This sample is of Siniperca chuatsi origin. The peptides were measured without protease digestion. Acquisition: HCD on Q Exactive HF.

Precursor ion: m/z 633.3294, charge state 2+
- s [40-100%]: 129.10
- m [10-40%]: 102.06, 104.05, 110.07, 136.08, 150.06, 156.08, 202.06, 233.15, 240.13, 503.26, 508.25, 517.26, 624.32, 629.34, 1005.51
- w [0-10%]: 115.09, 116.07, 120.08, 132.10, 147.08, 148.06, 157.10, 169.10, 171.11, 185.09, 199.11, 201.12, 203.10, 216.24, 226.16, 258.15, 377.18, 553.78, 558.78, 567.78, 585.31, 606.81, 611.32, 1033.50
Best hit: RDKQTPSGYTL
Probability: 0.90
Modifications: none; Share of listed intensity explained: 27%; Bonds covered: 3 of 10; Protein: creatine kinase (C7ASM1); Residues: 43-53; Order not fixed by the main ion series: R1-T5, P6-Y9
Fragment assignments: y1 132.10; imm(Y) 136.08; y2 233.15; b9-H2O^2+ 508.25; b9^2+ 517.26; b10-H2O^2+ 558.78; b10^2+ 567.78; b5-H2O 611.32; p-H2O^2+ 624.32; b5 629.34; a9 1005.51; b9 1033.50